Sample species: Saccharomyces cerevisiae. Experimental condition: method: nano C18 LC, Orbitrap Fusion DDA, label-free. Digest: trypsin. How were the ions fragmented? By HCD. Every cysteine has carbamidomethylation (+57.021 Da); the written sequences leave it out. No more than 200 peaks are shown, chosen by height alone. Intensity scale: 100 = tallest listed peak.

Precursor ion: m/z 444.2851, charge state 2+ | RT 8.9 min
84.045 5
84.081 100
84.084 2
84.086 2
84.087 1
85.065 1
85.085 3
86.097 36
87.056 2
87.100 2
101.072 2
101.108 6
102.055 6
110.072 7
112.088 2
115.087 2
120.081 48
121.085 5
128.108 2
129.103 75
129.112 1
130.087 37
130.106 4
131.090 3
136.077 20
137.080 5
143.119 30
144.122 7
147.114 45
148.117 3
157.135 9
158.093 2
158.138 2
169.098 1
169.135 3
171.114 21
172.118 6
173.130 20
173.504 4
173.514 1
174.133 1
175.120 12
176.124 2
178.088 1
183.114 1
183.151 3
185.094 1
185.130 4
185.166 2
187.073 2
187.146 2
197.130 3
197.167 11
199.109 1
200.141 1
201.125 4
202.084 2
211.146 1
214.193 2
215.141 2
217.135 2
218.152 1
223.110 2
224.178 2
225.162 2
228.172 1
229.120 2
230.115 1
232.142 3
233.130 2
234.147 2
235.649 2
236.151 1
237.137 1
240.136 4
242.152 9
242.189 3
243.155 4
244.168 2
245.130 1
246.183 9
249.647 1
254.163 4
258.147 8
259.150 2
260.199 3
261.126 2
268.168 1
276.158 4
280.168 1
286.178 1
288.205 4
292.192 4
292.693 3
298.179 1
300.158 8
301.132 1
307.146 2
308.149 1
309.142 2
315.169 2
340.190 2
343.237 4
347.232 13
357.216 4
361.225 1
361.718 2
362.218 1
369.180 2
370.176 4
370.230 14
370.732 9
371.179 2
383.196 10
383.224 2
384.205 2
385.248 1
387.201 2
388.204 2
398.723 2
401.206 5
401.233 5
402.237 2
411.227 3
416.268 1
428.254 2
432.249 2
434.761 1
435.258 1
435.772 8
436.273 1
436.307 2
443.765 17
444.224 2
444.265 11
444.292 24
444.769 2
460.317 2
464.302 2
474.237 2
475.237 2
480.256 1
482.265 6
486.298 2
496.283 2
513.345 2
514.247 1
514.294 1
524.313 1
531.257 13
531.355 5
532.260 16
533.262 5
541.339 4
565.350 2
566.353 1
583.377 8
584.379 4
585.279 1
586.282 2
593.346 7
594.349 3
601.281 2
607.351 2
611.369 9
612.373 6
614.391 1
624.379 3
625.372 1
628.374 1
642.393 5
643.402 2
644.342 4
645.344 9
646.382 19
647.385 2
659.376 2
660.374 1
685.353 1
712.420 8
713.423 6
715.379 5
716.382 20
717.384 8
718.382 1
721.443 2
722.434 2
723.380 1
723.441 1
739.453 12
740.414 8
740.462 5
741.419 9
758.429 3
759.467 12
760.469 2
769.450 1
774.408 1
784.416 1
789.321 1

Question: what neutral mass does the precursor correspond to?
Taking the proton mass 1.00728 off the m/z and then multiplying by 2 gives 886.556 Da.

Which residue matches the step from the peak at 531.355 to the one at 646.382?
Gap 115.027: aspartate (D), residue mass 115.027.

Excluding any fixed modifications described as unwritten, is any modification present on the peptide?
Modifications to report: none.

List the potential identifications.
KIDAITVK
How sure: 99%

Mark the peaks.
84.081 immonium K-NH3, 86.097 immonium L/I, 87.100 immonium L/I M+1, 101.108 a1, 129.103 y1-H2O, 130.087 y1-NH3, 130.106 y1-H2O M+1, 131.090 y1-NH3 M+1, 147.114 y1, 148.117 y1 M+1, 214.193 a2, 224.178 b2-H2O, 225.162 b2-NH3, 228.172 y2-H2O, 242.189 b2, 246.183 y2, 268.168 AIT-H2O internal, 286.178 AIT internal, 300.158 IDA internal, 340.190 b3-NH3, 347.232 y3, 357.216 b3, 385.248 AITV internal, 401.206 DAIT internal, 411.227 b4-NH3, 428.254 b4, 435.772 prec-NH3^2+, 436.273 prec-NH3^2+ M+1, 460.317 y4, 513.345 y5-H2O, 524.313 b5-NH3, 531.355 y5, 541.339 b5, 614.391 a6, 624.379 b6-H2O, 628.374 y6-H2O, 642.393 b6, 643.402 b6 M+1, 646.382 y6, 647.385 y6 M+1, 759.467 y7, 760.469 y7 M+1

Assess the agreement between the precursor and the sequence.
Calculated m/z 444.2817 implies an error of +7.7 ppm.

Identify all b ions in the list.
b2, b3, b4, b5 and b6.